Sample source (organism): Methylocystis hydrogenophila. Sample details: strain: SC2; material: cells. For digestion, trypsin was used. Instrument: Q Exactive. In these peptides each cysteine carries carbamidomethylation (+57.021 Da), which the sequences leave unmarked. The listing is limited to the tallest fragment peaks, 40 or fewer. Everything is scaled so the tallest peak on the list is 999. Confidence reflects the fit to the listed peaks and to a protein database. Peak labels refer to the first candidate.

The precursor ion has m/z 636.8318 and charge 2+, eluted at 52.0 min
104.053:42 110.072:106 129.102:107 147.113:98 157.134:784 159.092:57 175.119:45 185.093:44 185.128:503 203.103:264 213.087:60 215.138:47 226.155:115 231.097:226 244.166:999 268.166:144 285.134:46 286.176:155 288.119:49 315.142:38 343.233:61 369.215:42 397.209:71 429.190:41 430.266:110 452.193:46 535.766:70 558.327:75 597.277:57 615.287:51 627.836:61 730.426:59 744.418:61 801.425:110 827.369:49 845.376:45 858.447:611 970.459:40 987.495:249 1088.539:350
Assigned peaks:
y1+ +K 147.113
y2+ +P 244.166
y3+ +V 343.233
y4+ +S 430.266
y5+ +Q 558.327
y7+ +GW 801.425
y8+ +G 858.447
y9+ +E 987.495
y10+ +T 1088.539
b2+ +AL 185.128
b3+ +T 286.176
y1-H2O+ 129.102
y2-H2O+ 226.155
y9-NH3+ 970.459
y10-H2O++ 535.766
b3-H2O+ 268.166
b4-H2O+ 397.209
a2+ 157.134
internal TE-CO 203.103
internal TE-H2O 213.087
internal LT 215.138
internal TE 231.097
internal TEG 288.119
internal WQ 315.142
internal GGWQ 429.190
imm W 159.092
Leading candidate: ALTEGGWQSVPK
Chance of being right: 99%
Modifications: none | Formula: C57H89N15O18 | Calculated mass: 1271.6510 Da | Mass error: -1.5 ppm